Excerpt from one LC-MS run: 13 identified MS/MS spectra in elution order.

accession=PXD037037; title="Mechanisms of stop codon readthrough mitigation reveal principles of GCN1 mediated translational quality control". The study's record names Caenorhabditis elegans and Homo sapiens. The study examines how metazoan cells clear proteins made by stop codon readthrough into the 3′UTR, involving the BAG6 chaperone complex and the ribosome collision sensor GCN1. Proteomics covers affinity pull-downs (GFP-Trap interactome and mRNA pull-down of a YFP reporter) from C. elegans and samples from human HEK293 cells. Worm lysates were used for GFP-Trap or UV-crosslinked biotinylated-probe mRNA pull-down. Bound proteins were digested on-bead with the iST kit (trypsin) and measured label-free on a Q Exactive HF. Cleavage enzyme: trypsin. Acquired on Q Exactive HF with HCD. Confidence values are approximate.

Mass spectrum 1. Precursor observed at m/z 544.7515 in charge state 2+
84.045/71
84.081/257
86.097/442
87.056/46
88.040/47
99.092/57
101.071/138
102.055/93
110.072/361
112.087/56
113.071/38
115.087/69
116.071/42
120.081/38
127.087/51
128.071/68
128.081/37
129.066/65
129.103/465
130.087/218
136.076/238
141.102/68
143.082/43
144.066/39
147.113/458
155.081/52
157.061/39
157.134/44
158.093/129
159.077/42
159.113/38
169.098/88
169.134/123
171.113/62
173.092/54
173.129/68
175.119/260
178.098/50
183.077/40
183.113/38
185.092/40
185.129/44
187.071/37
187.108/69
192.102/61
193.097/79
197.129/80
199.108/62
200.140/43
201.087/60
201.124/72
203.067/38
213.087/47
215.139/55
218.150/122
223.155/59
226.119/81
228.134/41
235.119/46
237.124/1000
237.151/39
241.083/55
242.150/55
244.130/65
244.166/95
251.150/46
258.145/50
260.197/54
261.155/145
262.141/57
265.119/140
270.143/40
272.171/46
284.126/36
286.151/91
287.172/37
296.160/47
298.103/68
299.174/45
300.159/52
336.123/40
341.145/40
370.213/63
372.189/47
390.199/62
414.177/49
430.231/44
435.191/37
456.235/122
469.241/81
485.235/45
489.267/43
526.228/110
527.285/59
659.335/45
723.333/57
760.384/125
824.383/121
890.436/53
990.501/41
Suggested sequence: TYTSM[Oxidation]VENK
How sure: very strong, 99%
Fragment matches: 237.124: a2+, 129.103: y1-H2O+, 147.113: y1+, 84.081: imm(K-NH3), 136.076: imm(Y), 130.087: y1-NH3+, 261.155: y2+, 265.119: b2+, 760.384: y7-CH4SO+, 824.383: y7+, 102.055: imm(E), 84.045: imm(E-H2O), 244.130: y2-NH3+, 390.199: y3+, 723.333: y6+, 372.189: y3-H2O+, 87.056: imm(N), 659.335: y6-CH4SO+, 489.267: y4+, 336.123: int. TSM[Oxidation], 435.191: b4-H2O+

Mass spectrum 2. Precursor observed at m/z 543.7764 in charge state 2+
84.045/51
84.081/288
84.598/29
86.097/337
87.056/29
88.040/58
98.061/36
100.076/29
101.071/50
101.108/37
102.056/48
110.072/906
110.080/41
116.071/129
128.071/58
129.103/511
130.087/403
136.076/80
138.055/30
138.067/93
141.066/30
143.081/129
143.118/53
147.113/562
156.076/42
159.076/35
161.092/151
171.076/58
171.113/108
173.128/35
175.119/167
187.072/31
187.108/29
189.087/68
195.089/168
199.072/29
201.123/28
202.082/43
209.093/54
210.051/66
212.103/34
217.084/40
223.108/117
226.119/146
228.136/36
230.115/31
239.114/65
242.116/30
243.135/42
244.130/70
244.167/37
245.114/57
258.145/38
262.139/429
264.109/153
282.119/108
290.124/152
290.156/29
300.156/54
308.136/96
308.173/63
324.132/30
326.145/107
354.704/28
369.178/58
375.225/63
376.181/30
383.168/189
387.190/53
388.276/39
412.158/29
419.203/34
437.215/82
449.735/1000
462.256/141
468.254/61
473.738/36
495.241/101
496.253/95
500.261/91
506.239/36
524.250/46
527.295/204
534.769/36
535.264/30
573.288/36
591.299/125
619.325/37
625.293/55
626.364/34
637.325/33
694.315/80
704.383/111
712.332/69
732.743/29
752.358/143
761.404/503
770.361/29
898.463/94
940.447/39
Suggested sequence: STHGIESLDK
How sure: very strong, 99%
Fragment matches: 449.735: y8++, 110.072: imm(H), 147.113: y1+, 129.103: y1-H2O+, 761.404: y7+, 262.139: y2+, 130.087: y1-NH3+, 86.097: imm(L/I), 84.081: imm(K-NH3), 383.168: b4+, 195.089: int. HG, 161.092: a2+, 462.256: y4+, 591.299: y5+, 704.383: y6+, 171.113: int. GI, 326.145: b3+, 308.136: b3-H2O+, 496.253: b5+, 898.463: y8+, 500.261: y9++, 437.215: int. HGIE, 694.315: b7-H2O+, 244.130: y2-H2O+, 712.332: b7+, 189.087: b2+, 239.114: int. TH, 375.225: y3+, 308.173: int. HGI, 468.254: a5+, 171.076: b2-H2O+, 88.040: imm(D), 245.114: y2-NH3+, 625.293: b6+, 300.156: int. GIE, 387.190: int. GIES, 143.118: int. GI-CO, 84.045: imm(E-H2O), 102.056: imm(E), 243.135: int. IE, 217.084: int. ES, 940.447: b9+, 101.108: imm(K), 534.769: precursor-H2O++, 573.288: y5-H2O+, 173.128: int. SL-CO, 535.264: precursor-NH3++, 199.072: int. ES-H2O, 201.123: int. SL

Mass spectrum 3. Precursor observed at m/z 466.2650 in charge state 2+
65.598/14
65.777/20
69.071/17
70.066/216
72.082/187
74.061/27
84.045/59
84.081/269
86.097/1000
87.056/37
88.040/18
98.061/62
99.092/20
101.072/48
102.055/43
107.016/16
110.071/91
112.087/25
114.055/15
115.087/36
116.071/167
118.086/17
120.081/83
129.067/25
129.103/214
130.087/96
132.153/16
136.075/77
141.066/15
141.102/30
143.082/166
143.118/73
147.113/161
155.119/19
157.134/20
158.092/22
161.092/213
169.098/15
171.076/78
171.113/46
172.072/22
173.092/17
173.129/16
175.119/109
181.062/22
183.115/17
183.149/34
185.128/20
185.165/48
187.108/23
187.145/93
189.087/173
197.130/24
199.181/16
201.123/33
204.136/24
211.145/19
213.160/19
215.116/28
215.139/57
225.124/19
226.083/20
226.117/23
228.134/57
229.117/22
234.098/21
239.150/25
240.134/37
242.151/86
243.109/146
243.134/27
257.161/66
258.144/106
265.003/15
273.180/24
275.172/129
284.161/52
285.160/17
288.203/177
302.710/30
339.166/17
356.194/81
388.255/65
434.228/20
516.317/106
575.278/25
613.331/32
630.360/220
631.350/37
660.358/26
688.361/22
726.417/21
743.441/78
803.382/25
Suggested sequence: STINGAIQK
How sure: very strong, 99%
Fragment matches: 86.097: imm(L/I), 84.081: imm(K-NH3), 630.360: y6+, 129.103: y1-H2O+, 161.092: a2+, 189.087: b2+, 147.113: y1+, 243.109: int. NGA, 275.172: y2+, 516.317: y5+, 258.144: y2-NH3+, 130.087: y1-NH3+, 242.151: int. GAI, 356.194: int. INGA, 743.441: y7+, 171.076: b2-H2O+, 257.161: y2-H2O+, 388.255: y3+, 84.045: imm(Q-NH3), 284.161: b3-H2O+, 101.072: imm(Q), 87.056: imm(N), 613.331: y6-NH3+, 74.061: imm(T), 726.417: y7-NH3+

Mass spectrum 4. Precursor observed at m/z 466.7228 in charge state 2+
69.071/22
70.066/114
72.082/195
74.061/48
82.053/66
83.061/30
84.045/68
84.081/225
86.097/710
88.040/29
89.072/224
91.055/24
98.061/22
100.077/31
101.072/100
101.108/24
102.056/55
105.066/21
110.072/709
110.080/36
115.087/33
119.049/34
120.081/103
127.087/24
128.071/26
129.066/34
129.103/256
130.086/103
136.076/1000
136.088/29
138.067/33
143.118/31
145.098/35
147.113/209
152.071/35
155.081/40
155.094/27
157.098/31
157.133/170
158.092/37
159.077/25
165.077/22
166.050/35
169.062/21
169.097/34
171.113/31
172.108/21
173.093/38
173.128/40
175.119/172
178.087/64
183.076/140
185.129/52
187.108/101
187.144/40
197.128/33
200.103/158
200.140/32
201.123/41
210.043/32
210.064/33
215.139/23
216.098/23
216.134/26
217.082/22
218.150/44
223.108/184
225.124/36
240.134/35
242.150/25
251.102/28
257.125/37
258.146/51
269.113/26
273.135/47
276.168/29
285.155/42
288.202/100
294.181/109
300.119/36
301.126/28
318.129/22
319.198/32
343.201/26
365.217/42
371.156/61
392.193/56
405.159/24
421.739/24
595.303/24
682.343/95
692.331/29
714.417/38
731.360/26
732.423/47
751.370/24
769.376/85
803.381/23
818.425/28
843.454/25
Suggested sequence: YSSETAFK
How sure: very strong, 98%
Fragment matches: 136.076: imm(Y), 129.103: y1-H2O+, 84.081: imm(K-NH3), 147.113: y1+, 223.108: a2+, 294.181: y2+, 130.086: y1-NH3+, 120.081: imm(F), 682.343: y6+, 769.376: y7+, 84.045: imm(E-H2O), 102.056: imm(E), 74.061: imm(T), 365.217: y3+, 225.124: y4-NH3++, 300.119: int. SET-H2O, 276.168: y2-H2O+, 251.102: b2+, 751.370: y7-H2O+, 101.108: imm(K), 405.159: int. SSET, 595.303: y5+, 318.129: int. SET

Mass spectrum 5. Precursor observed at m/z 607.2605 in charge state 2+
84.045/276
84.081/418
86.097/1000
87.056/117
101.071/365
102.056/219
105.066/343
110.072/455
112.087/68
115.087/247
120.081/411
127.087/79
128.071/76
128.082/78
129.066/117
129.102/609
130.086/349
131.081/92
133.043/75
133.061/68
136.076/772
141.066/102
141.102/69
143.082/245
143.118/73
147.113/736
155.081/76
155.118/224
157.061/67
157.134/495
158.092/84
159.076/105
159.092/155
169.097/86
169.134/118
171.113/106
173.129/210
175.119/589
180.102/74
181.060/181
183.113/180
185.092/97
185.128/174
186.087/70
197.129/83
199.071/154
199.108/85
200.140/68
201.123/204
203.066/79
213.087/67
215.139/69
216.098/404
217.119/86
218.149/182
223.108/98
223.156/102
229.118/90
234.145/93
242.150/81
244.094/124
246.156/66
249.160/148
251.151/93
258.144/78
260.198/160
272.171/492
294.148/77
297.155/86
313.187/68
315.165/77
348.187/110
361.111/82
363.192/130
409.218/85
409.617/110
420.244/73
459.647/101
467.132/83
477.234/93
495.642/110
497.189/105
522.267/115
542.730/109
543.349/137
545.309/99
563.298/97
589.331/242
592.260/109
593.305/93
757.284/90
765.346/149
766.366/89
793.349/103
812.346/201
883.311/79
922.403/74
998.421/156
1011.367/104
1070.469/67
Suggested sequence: SQWGYDENSK
How sure: very strong, 99%
Fragment matches: 136.076: imm(Y), 147.113: y1+, 129.102: y1-H2O+, 84.081: imm(K-NH3), 216.098: b2+, 101.071: imm(Q), 130.086: y1-NH3+, 84.045: imm(E-H2O), 102.056: imm(E), 812.346: y7+, 998.421: y8+, 159.092: imm(W), 199.071: b2-NH3+, 87.056: imm(N), 348.187: y3+, 592.260: y5+, 477.234: y4+, 234.145: y2+, 217.119: y2-NH3+

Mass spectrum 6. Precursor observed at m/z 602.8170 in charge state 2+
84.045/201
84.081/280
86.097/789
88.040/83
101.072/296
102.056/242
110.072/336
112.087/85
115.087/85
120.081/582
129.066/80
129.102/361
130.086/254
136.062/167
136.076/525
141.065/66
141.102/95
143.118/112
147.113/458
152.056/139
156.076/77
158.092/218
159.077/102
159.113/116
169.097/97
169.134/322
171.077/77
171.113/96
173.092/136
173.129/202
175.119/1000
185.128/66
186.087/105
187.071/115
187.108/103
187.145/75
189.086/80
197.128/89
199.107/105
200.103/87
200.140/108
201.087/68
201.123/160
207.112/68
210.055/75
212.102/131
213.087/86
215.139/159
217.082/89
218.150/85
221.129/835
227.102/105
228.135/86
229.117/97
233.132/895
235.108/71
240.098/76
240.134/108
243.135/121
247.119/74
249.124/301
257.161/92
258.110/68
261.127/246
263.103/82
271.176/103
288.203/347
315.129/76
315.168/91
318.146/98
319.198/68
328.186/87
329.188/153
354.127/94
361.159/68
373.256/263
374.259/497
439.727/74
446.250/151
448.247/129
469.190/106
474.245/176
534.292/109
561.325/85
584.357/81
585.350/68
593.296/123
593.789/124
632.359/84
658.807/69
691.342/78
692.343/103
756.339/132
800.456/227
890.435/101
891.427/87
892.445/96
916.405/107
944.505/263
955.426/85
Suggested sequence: M[Oxidation]IGSPAAIETAK
How sure: very strong, 99%
Fragment matches: 233.132: a2+, 86.097: imm(L/I), 147.113: y1+, 129.102: y1-H2O+, 84.081: imm(K-NH3), 944.505: y10+, 130.086: y1-NH3+, 261.127: b2+, 102.056: imm(E), 800.456: y8+, 84.045: imm(E-H2O), 201.123: y2-NH3+, 240.134: int. PAA, 200.140: y2-H2O+, 318.146: b3+, 197.128: b2-CH4SO+, 218.150: y2+, 561.325: y5+, 632.359: y6+, 319.198: y3+

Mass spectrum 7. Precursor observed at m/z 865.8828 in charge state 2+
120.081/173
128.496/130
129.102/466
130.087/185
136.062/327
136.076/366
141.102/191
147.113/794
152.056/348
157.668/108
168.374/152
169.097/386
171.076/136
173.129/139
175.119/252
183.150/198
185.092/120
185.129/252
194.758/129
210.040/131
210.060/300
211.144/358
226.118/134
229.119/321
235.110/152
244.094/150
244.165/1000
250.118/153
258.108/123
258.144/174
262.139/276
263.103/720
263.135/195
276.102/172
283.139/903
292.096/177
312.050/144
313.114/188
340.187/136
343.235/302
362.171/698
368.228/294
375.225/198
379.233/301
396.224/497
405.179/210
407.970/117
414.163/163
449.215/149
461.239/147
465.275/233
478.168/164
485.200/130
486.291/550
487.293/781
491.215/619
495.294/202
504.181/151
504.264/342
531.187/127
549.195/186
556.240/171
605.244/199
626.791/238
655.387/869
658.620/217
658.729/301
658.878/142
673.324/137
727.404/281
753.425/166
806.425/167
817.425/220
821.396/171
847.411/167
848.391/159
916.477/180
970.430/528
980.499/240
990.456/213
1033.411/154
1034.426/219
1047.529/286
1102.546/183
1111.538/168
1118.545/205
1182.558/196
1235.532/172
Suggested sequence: ADSGM[Oxidation]AAMYGM[Oxidation]AAQVPK
How sure: very strong, 99%
Fragment matches: 244.165: y2+, 147.113: y1+, 129.102: y1-H2O+, 136.076: imm(Y), 343.235: y3+, 1047.529: y10-CH4SO+, 980.499: y9+, 817.425: y8+, 1182.558: y11+, 313.114: b4-H2O+, 549.195: b6+, 130.087: y1-NH3+, 556.240: b7-CH4SO+, 1111.538: y10+, 753.425: y8-CH4SO+, 478.168: b5+, 414.163: b5-CH4SO+, 485.200: b6-CH4SO+, 531.187: b6-H2O+

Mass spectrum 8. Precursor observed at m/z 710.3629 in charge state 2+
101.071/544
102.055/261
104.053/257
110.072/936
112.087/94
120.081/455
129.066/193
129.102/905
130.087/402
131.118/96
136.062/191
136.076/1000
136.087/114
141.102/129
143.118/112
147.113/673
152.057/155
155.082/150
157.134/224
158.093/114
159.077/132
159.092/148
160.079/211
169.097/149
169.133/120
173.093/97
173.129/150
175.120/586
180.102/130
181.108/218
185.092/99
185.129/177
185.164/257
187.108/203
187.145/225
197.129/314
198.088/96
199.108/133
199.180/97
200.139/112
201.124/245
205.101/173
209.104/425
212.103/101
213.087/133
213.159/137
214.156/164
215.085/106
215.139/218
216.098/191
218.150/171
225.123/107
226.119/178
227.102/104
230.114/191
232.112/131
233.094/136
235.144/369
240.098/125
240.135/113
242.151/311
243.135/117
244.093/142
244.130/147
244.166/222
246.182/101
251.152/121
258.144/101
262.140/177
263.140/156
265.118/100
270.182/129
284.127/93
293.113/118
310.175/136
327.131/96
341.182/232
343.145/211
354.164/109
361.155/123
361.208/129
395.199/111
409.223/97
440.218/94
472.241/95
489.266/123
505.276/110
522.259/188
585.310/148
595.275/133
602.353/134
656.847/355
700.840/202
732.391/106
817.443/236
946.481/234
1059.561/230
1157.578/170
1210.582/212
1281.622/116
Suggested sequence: MTQLESQLQVDK
How sure: very strong, 99%
Fragment matches: 129.102: y1-H2O+, 147.113: y1+, 101.071: imm(Q), 130.087: y1-NH3+, 102.055: imm(E), 104.053: imm(M), 817.443: y7+, 946.481: y8+, 1059.561: y9+, 343.145: b3-H2O+, 262.140: y2+, 205.101: a2+, 585.310: y10-H2O++, 244.130: y2-H2O+, 233.094: b2+, 602.353: y5+, 361.208: y3+, 489.266: y4+, 361.155: b3+, 215.085: b2-H2O+, 409.223: y7++, 472.241: y4-NH3+

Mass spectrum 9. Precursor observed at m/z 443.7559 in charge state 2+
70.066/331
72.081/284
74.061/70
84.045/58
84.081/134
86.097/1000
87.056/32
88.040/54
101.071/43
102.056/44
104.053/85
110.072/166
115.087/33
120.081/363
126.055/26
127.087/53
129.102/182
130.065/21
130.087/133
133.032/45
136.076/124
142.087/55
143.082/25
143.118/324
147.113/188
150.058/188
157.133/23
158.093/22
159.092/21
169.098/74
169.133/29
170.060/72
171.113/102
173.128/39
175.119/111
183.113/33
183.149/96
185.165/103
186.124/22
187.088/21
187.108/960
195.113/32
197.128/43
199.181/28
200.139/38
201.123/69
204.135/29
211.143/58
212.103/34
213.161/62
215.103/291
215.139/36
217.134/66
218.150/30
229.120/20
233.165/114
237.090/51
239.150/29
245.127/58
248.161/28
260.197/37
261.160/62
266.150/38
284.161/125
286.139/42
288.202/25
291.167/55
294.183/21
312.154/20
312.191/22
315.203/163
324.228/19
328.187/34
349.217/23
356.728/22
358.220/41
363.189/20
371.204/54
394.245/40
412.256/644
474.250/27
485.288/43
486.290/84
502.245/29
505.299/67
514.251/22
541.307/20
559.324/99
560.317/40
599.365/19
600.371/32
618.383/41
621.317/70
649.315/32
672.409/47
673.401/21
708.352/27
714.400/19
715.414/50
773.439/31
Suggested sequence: DVLFPPAK
How sure: very strong, 99%
Fragment matches: 86.097: imm(L/I), 187.108: a2+, 412.256: y4+, 120.081: imm(F), 70.066: imm(P), 215.103: b2+, 72.081: imm(V), 147.113: y1+, 129.102: y1-H2O+, 315.203: y3+, 84.081: imm(K-NH3), 130.087: y1-NH3+, 233.165: int. LF-CO, 185.165: int. VL-CO, 559.324: y5+, 169.098: int. PA, 201.123: y2-NH3+, 217.134: int. FP-CO, 261.160: int. LF, 213.161: int. VL, 245.127: int. FP, 88.040: a1+, 672.409: y6+, 394.245: y4-H2O+, 200.139: y2-H2O+, 266.150: int. PPA, 328.187: b3+, 195.113: int. PP, 218.150: y2+

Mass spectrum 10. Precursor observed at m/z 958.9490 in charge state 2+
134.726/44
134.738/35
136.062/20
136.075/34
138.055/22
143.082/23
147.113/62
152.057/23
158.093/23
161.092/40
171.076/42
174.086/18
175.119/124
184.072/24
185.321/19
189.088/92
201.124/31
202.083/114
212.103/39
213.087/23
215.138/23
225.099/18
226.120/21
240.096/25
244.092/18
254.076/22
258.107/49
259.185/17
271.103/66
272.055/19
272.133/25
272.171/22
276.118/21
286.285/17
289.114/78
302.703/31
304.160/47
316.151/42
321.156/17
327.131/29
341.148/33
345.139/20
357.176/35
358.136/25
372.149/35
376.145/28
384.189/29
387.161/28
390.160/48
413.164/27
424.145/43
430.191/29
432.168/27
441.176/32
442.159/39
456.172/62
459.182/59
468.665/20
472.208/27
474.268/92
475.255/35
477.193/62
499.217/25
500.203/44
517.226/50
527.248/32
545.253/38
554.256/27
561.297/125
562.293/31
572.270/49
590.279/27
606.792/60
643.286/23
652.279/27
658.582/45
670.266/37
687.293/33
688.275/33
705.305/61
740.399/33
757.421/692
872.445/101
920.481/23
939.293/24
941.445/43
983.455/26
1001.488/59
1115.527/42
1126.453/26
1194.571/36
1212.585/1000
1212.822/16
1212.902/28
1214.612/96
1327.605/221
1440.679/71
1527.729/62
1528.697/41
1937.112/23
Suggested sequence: TSSNSLDPNEDPVSGLER
How sure: very strong, 99%
Fragment matches: 1212.585: y11+, 757.421: y7+, 1327.605: y12+, 561.297: y5+, 175.119: y1+, 202.083: int. SN, 872.445: y8+, 189.088: b2+, 474.268: y4+, 289.114: int. SSN, 1440.679: y13+, 271.103: int. SSN-H2O, 1527.729: y14+, 477.193: b5+, 456.172: int. DPNE, 705.305: b7+, 606.792: y11++, 459.182: b5-H2O+, 1001.488: y9+, 258.107: b3-H2O+, 572.270: b6-H2O+, 390.160: b4+, 304.160: y2+, 1115.527: y10+, 316.151: int. SLD, 171.076: b2-H2O+, 161.092: a2+, 212.103: int. PN, 1194.571: y11-H2O+, 372.149: b4-H2O+, 688.275: b7-NH3+, 341.148: int. PNE, 687.293: b7-H2O+, 740.399: y7-NH3+, 201.124: int. SL, 327.131: int. DPN, 430.191: int. NSLD, 376.145: int. SSNS, 590.279: b6+, 184.072: int. SN-H2O, 158.093: y1-NH3+, 213.087: int. DP, 276.118: b3+, 244.092: int. NE, 174.086: int. SN-CO

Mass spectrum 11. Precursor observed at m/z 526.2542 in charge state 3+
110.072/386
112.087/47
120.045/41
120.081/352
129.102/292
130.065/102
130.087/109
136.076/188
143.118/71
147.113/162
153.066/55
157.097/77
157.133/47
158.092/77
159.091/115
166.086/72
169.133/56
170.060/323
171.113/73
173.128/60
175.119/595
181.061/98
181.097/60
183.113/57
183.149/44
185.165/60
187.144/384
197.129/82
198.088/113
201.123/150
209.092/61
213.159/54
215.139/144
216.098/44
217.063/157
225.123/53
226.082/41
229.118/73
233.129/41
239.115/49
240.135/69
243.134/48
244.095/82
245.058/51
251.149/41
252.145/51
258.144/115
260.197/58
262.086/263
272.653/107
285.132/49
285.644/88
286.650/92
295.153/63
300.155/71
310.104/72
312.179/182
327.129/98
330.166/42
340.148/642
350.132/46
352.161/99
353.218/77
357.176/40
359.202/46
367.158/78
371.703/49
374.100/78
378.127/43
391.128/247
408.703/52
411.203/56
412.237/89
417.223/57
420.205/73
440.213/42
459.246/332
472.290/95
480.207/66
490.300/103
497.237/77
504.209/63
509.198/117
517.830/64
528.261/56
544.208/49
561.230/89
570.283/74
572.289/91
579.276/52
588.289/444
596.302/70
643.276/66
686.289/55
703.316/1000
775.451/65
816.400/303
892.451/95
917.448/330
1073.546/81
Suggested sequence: M[Oxidation]NELGVTIDEFHR
How sure: very strong, 99%
Fragment matches: 703.316: y5+, 175.119: y1+, 588.289: y4+, 110.072: imm(H), 187.144: int. TI-CO, 120.081: imm(F), 459.246: y3+, 917.448: y7+, 816.400: y6+, 129.102: int. GV-CO, 262.086: b2+, 391.128: b3+, 312.179: y2+, 201.123: int. VT, 215.139: int. TI, 258.144: int. GVT, 198.088: b2-CH4SO+, 352.161: y5++, 327.129: b3-CH4SO+, 561.230: b5+, 285.644: y4-H2O++, 197.129: int. TI-H2O, 244.095: int. NE, 1073.546: y9+, 374.100: b3-NH3+, 157.097: int. GV, 497.237: b5-CH4SO+, 158.092: y1-NH3+, 570.283: y4-H2O+, 171.113: int. LG, 229.118: int. ID, 143.118: int. LG-CO, 300.155: int. ELG, 596.302: b6-CH4SO+, 240.135: int. GVT-H2O, 643.276: b6-NH3+, 295.153: y2-NH3+, 504.209: b4+, 173.128: int. VT-CO, 183.113: int. VT-H2O, 686.289: y5-NH3+, 225.123: int. EL-H2O, 408.703: y6++, 245.058: b2-NH3+, 285.132: int. FH, 544.208: b5-NH3+, 243.134: int. EL, 112.087: imm(R-NH3), 216.098: int. NE-CO, 440.213: b4-CH4SO+, 330.166: int. TID, 226.082: int. NE-H2O, 357.176: int. NEL

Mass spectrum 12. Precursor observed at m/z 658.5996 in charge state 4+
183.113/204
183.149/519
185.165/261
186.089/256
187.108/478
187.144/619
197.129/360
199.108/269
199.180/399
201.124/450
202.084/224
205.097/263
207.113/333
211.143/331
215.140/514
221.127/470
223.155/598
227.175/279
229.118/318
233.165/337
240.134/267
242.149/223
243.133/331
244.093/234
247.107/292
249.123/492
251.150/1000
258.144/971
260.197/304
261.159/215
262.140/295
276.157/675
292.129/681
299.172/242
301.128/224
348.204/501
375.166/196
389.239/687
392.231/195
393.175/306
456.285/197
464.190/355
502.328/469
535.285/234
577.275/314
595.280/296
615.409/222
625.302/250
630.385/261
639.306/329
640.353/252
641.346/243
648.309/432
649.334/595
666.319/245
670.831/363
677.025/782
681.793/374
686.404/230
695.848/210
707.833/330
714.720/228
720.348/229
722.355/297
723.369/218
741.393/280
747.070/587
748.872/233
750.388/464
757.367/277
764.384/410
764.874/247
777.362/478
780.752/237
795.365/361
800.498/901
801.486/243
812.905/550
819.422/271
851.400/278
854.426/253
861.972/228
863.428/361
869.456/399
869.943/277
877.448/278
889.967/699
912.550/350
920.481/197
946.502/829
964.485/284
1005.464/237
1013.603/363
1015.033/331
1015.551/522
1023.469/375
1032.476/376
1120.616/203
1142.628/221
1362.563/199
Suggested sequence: SGFTPLHIAAHYGHENVGQLLLEK
How sure: very strong, 99%
Fragment matches: 258.144: y2-H2O+, 800.498: y7+, 946.502: y17++, 677.025: y18+++, 889.967: y16++, 389.239: y3+, 292.129: b3+, 276.157: y2+, 747.070: y20+++, 348.204: int. PLH, 502.328: y4+, 750.388: y13++, 1013.603: y9+, 1015.033: y18++, 393.175: b4+, 722.355: b7-H2O+, 741.393: y13-H2O++, 640.353: y11++, 299.172: int. GQL, 780.752: y21+++, 714.720: y19+++, 615.409: y5+, 1142.628: y10+, 375.166: b4-H2O+, 392.231: y7-NH3++

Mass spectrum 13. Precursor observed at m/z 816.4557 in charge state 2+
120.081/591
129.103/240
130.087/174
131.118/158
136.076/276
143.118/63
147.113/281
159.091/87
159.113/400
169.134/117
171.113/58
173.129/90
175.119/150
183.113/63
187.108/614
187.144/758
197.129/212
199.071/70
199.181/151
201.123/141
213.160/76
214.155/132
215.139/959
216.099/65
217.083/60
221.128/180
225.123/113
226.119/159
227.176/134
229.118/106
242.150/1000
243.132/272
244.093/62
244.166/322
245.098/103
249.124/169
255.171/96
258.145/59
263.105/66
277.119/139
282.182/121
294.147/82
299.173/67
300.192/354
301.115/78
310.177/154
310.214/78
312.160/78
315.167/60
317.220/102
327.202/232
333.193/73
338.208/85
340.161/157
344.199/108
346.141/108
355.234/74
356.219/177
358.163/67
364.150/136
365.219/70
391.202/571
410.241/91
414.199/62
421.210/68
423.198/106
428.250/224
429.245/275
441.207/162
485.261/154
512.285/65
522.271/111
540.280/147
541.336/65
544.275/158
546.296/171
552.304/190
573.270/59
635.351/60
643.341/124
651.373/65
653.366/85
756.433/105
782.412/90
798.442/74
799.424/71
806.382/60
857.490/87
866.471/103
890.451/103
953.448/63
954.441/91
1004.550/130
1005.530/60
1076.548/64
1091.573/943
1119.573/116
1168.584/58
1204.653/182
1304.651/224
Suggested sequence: SVLQLPQNTVLEYK
How sure: very strong, 99%
Fragment matches: 1091.573: y9+, 187.108: b2+, 159.113: a2+, 300.192: b3+, 147.113: y1+, 136.076: imm(Y), 129.103: y1-H2O+, 428.250: b4+, 552.304: y4+, 1204.653: y10+, 130.087: y1-NH3+, 546.296: y9++, 441.207: int. PQNT, 340.161: int. PQN, 310.177: y2+, 540.280: int. PQNTV, 282.182: b3-H2O+, 866.471: y7+, 410.241: b4-H2O+, 653.366: int. PQNTVL, 355.234: int. LQL, 421.210: y3-H2O+, 541.336: b5+, 651.373: y5+, 315.167: int. NTV